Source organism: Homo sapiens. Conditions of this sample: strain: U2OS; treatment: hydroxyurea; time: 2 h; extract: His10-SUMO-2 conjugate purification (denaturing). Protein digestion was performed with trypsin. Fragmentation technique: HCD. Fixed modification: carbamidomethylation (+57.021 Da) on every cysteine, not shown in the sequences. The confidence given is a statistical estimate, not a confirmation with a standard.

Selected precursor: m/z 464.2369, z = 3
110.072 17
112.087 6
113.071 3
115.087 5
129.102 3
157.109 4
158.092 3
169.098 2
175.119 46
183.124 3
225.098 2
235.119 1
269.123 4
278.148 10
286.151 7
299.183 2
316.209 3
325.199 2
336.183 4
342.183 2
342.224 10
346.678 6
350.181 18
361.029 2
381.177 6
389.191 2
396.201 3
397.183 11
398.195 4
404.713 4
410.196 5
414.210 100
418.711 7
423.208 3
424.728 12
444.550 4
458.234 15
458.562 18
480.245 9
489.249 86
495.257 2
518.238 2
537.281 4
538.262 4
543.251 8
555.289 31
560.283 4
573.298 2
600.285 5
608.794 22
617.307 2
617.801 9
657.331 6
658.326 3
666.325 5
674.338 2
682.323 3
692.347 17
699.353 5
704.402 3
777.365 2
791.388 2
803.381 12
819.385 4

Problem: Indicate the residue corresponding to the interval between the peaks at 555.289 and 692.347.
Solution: Difference 137.058, in line with histidine (H) (residue mass 137.059).

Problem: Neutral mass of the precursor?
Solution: Subtract 1.00728 from the m/z and multiply the result by 3: 1389.689 Da.

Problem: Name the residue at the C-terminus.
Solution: Arginine [R].

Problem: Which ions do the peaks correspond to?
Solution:
| m/z | ion |
|---|---|
| 175.12 | y1 |
| 458.23 | y4 |
| 555.29 | y5 |
| 278.15 | y5^2+ |
| 692.35 | y6 |
| 346.68 | y6^2+ |
| 424.73 | y7^2+ |
| 489.25 | y8^2+ |
| 617.80 | y11^2+ |
| 299.18 | b3 |
| 414.21 | b4 |
| 543.25 | b5 |
| 699.35 | b6 |
| 350.18 | b6^2+ |
| 418.71 | b7^2+ |
| 608.79 | b11^2+ |
| 157.11 | y1-H2O |
| 158.09 | y1-NH3 |
| 537.28 | y5-H2O |
| 538.26 | y5-NH3 |
| 674.34 | y6-H2O |
| 480.25 | y8-H2O^2+ |
| 396.20 | b4-H2O |
| 397.18 | b4-NH3 |
| 682.32 | b6-NH3 |
| 819.39 | b7-NH3 |
| 410.20 | b7-NH3^2+ |
| 600.29 | b11-NH3^2+ |
| 458.56 | prec-NH3^3+ |
| 169.10 | internal PA |
| 235.12 | internal HP |
| 286.15 | internal ER |
| 381.18 | internal PPAD |
| 423.21 | internal ERH |
| 110.07 | immonium H |
| 112.09 | immonium R-NH3 |

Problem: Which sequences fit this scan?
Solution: {"RAADERHPPADR": "confident"}

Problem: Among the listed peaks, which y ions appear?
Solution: y1, y4, y5, y6, y7, y8 and y11.

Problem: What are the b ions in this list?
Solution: b3, b4, b5, b6, b7 and b11.

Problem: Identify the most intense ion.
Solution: Ion: b4. m/z: 414.210. Corresponds to the first 4 residues (RAAD), charge 1+.

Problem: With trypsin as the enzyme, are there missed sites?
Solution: The chain stayed uncut after R1 and R6, which makes 2.